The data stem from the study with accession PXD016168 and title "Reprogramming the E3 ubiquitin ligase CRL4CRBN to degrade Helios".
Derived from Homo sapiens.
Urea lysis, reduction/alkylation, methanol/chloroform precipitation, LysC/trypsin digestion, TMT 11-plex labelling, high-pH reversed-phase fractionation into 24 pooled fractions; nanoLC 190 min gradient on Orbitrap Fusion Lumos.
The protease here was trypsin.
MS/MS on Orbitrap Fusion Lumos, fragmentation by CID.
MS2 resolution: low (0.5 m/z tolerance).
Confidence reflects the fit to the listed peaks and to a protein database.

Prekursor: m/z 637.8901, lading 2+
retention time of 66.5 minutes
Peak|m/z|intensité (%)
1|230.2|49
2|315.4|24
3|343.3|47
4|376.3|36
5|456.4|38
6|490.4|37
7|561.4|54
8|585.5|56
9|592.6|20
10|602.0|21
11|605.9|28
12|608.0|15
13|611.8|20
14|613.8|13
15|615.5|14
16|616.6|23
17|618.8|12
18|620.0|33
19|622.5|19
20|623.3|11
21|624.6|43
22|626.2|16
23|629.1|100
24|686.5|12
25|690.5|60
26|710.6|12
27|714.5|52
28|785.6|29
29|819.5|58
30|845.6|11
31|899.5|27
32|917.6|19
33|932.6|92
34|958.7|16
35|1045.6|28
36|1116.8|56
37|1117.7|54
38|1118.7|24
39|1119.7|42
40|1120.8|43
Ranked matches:
- [TMT6plex]-LLEEANK[TMT6plex] (99%)
Mods: a TMT 6/10/11-plex tag on the N-terminus and a TMT 6/10/11-plex tag on K7; Molecular formula: C51[13C]8H101N11[15N]2O17; Calculated mass: 1273.7647 Da; Share of listed intensity explained: 53%; From protein: Thyroid receptor-interacting protein 11 (TRIP11, Q15643); Order taken from the database: none
Matched peaks: 315.4 is a1 | 343.3 is b1 | 376.3 is y1 | 456.4 is b2 | 490.4 is y2 | 561.4 is y3 | 585.5 is b3 | 629.1 is p-H2O++ | 686.5 is a4 | 690.5 is y4 | 714.5 is b4 | 785.6 is b5 | 819.5 is y5 | 899.5 is b6 | 932.6 is y6